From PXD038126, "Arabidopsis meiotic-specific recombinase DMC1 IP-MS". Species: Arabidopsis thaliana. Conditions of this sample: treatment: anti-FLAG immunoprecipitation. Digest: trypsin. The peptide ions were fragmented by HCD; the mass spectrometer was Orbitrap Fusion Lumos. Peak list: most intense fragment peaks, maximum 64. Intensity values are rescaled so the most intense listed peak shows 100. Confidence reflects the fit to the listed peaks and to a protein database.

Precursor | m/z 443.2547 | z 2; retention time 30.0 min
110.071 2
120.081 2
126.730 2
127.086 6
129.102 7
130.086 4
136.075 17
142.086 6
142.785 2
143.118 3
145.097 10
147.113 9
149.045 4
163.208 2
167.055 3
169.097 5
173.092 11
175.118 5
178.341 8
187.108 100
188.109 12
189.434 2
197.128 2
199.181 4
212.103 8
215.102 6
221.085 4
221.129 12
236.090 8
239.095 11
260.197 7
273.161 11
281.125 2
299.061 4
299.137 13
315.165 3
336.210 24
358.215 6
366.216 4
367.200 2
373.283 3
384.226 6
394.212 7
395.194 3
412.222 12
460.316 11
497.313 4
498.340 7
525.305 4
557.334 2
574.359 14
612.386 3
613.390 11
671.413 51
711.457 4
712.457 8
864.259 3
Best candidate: DVPNSLLK - 99%
Modified residues: none | Error: -2.1 ppm | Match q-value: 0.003 | Observed mass: 884.495 Da
Fragment annotation:
129.102: y1-H2O
130.086: y1-NH3
147.113: y1
187.108: a2
197.128: internal VP
212.103: internal PN
215.102: b2
260.197: y2
281.125: internal PNS-H2O
299.137: internal PNS
315.165: internal NSL
336.210: y6^2+
373.283: y3
412.222: internal PNSL
460.316: y4
525.305: internal PNSLL
557.334: y5-NH3
574.359: y5
671.413: y6